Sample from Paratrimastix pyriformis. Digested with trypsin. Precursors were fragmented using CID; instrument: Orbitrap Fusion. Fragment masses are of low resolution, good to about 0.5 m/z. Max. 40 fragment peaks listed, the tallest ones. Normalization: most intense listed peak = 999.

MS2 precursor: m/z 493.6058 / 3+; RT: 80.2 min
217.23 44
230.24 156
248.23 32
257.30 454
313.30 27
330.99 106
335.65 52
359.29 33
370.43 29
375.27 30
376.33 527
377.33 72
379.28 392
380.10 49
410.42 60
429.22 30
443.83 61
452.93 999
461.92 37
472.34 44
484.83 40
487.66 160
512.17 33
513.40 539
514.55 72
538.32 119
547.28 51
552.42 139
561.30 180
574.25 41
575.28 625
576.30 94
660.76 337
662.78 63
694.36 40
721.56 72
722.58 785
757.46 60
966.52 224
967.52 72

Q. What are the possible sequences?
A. (tmt)-ESEFPFHK(tmt)
Estimated probability: 99%

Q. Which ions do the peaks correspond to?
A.
257.30	y2++
330.99	y3++
376.33	y1
377.33	y1 M+1
379.28	y4++
410.42	b5++
452.93	y5++
487.66	p-H2O+++
513.40	y2
514.55	y2 M+1
547.28	a3
552.42	b7++
561.30	y7++
575.28	b3
576.30	b3 M+1
757.46	y4
966.52	b6
967.52	b6 M+1